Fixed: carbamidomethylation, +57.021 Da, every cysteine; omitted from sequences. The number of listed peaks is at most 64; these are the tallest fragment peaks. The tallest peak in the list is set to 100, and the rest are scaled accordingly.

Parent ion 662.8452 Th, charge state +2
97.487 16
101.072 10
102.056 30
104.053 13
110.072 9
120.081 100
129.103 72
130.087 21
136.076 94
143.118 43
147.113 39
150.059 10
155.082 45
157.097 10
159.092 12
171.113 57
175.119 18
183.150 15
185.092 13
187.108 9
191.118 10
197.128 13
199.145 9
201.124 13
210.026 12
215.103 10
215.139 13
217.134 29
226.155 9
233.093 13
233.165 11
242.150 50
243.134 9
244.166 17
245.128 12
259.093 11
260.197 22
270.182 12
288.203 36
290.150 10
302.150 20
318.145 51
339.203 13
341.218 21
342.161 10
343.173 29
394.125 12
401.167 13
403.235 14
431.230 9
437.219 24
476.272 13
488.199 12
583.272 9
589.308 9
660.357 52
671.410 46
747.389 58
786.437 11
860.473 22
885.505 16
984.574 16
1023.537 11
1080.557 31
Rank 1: FPGYISPSSELK
Certainty: weak
Close rivals: FPGYISPSSEIK - weak
Neutral mass: 1323.676 Da
Identified fragments for the leading candidate: 147.11: y1 +K, 260.20: y2 +L, 476.27: y4 +SE, 660.36: y6 +PS, 747.39: y7 +S, 860.47: y8 +I, 1023.54: y9 +Y, 1080.56: y10 +G, 589.31: y11++ +P, 245.13: b2 +FP, 302.15: b3 +G, 129.10: y1-H2O, 130.09: y1-NH3, 217.13: a2, 318.15: int PGY, 401.17: int PSSE, 431.23: int PGYI, 102.06: E immonium, 120.08: F immonium, 136.08: Y immonium

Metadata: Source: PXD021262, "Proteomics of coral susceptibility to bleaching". Proteins were digested with trypsin. Setup: Q Exactive, HCD.